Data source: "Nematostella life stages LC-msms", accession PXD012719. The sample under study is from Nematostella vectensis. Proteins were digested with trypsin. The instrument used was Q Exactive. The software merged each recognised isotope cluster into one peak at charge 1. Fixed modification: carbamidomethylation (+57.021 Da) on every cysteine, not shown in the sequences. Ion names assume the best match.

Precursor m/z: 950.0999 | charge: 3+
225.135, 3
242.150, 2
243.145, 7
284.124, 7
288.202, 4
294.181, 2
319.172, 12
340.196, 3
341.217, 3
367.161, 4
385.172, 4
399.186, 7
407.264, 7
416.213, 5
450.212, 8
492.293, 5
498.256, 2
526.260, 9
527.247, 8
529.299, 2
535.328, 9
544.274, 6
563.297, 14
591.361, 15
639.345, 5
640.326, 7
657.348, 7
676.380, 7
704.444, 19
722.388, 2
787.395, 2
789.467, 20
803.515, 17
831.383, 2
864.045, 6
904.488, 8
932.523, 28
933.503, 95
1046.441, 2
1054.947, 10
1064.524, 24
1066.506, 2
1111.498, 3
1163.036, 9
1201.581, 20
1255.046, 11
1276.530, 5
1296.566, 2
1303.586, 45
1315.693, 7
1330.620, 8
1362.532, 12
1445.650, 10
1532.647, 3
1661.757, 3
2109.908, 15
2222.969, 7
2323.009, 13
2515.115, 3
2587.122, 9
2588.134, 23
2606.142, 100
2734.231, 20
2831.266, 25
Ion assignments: 319.172 -> y3 +GSR, 450.212 -> y4 +M, 563.297 -> y5 +L, 676.380 -> y6 +I, 789.467 -> y7 +L, 904.488 -> y8 +D, 1064.524 -> y9 +C, 1201.581 -> y10 +H, 1330.620 -> y11 +E, 1445.650 -> y12 +D, 1054.947 -> y17(2+), 1111.498 -> y18(2+) +I, 2323.009 -> y19 +T, 1255.046 -> y21(2+) +GE, 2606.142 -> y22 +P, 1303.586 -> y22(2+), 2734.231 -> y23 +K, 243.145 -> b3 +GGK, 340.196 -> b4 +P, 526.260 -> b6 +GE, 2587.122 -> b23, 1046.441 -> y17-17(2+), 2588.134 -> y22-18, 225.135 -> b3-18, 722.388 -> b8-18, 284.124 -> int. PGE, 385.172 -> int. PGET, 498.256 -> int. PGETI
Candidates, best first: {"GGKPGETICQCSKDEHCDLILMGSR": "99%"}
Modified residues: only the fixed ones; Formula: C114H190N36O41S4; Mass error: +0.2 ppm; Matched intensity: 53%; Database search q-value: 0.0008